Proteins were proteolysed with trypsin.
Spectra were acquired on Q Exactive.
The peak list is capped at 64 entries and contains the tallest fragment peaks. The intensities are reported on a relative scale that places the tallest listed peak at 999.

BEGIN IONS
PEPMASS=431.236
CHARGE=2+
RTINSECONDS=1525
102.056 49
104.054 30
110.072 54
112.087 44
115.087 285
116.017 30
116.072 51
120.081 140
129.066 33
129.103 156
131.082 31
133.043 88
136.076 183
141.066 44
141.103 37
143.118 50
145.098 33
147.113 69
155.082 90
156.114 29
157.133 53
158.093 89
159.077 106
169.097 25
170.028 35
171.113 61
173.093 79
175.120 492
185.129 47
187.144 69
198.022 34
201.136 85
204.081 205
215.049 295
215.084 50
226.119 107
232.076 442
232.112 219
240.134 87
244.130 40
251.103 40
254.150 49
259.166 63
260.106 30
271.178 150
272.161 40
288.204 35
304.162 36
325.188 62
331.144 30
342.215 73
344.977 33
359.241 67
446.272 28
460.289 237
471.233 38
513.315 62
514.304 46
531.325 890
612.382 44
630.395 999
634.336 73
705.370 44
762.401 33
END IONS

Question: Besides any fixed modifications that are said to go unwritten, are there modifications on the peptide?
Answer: Yes, the peptide bears carbamidomethylation on C2.

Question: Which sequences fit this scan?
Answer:
1) AC(+57.02)VATAIR (0.99)

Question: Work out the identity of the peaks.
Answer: 112.087 Imm-R-NH3 | 133.043 Imm-C(cam) | 143.118 internal VA-CO | 145.098 internal AT-CO | 155.082 internal AT-H2O | 157.133 internal AI-CO | 158.093 y1-NH3 | 171.113 internal VA | 173.093 internal AT | 175.120 y1 | 185.129 internal AI | 204.081 a2 | 226.119 internal ATA-H2O | 232.076 b2 | 232.112 internal C(+57.02)V-CO | 244.130 internal ATA | 254.150 internal VAT-H2O | 260.106 internal C(+57.02)V | 271.178 y2-NH3 | 272.161 internal VAT | 288.204 y2 | 331.144 b3 | 342.215 y3-NH3 | 359.241 y3 | 460.289 y4 | 513.315 y5-H2O | 514.304 y5-NH3 | 531.325 y5 | 612.382 y6-H2O | 630.395 y6

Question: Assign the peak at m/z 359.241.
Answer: The ion at m/z 359.241 is y3, corresponding to the last 3 residues (AIR), charge 1+.

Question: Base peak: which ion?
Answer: The ion y6 accounts for m/z 630.395: the last 6 residues (VATAIR), charge 1+.